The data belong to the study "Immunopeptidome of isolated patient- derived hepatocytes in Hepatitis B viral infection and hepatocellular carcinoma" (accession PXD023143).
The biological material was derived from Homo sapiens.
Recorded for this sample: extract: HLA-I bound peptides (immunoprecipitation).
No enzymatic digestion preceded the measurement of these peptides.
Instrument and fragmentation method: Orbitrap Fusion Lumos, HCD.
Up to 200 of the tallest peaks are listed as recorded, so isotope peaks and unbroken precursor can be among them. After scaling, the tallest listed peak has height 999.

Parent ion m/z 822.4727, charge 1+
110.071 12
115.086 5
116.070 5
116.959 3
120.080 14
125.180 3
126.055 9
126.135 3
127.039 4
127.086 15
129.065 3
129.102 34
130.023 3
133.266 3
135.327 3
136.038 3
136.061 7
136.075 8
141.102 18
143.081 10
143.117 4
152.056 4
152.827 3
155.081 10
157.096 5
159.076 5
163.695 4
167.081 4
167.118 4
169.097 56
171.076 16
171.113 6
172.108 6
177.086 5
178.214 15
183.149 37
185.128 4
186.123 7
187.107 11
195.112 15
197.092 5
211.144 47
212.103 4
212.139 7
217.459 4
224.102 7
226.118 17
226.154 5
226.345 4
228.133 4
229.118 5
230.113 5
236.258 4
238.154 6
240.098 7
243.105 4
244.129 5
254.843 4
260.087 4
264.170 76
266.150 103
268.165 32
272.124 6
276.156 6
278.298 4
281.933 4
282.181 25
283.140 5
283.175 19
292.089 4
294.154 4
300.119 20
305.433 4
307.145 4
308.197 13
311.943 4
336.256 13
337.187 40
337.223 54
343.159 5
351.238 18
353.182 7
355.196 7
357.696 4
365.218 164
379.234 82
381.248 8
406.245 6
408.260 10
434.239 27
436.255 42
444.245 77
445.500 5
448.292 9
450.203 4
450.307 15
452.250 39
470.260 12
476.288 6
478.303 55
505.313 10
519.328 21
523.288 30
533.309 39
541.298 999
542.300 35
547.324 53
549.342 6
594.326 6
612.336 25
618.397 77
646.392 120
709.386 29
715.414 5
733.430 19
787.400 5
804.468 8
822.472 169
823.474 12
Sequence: LPAPPAVSA
Estimated confidence: 99%
Modified residues: none; Error: +0.9 ppm; Share of listed intensity explained: 77%; Species: Homo sapiens; Order taken from the database: none
Fragment matches:
177.086,y2
276.156,y3
444.245,y5
541.298,y6
612.336,y7
709.386,y8
211.144,b2
282.181,b3
379.234,b4
476.288,b5
547.324,b6
646.392,b7
733.430,b8
159.076,y2-H2O
523.288,y6-H2O
594.326,y7-H2O
715.414,b8-H2O
183.149,a2
351.238,a4
448.292,a5
519.328,a6
618.397,a7
804.468,p-H2O
822.472,p
141.102,internal-PA-CO
143.117,internal-AV-CO
167.118,internal-PP-CO
169.097,internal-PA
171.113,internal-AV
187.107,internal-VS
195.112,internal-PP
266.150,internal-PAP
268.165,internal-PAV
337.187,internal-APPA
355.196,internal-PAVS
365.218,internal-PPAV
434.239,internal-PAPPA
452.250,internal-PPAVS
533.309,internal-PAPPAV
542.300,y6 M+1
823.474,p M+1